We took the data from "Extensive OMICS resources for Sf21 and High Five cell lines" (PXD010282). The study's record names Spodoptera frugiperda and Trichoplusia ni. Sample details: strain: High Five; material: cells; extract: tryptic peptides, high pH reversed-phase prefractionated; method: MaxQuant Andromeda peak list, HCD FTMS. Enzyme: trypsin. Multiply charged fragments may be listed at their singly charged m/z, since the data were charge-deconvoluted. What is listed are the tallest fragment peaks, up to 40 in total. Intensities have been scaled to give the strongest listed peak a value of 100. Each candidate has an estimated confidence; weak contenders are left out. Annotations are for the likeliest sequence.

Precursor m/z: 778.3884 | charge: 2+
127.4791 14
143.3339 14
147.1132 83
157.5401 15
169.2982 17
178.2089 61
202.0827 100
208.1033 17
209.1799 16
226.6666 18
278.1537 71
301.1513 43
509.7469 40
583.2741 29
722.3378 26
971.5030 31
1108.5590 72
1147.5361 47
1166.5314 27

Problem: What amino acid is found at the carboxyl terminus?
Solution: Lysine, K.

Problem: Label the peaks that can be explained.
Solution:
* 147.1132 = y1
* 202.0827 = b2
* 278.1537 = y2
* 301.1513 = b3
* 509.7469 = b9-H2O^2
* 583.2741 = b10^2
* 722.3378 = b6
* 971.5030 = y8
* 1108.5590 = y9
* 1147.5361 = b10-H2O

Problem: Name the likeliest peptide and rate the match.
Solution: SNVFHHNVTELMK (prob. 0.99)

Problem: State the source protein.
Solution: Protein ecdysoneless (LOC113495814, A0A2H4WW85, Trichoplusia ni), residues 350 to 362.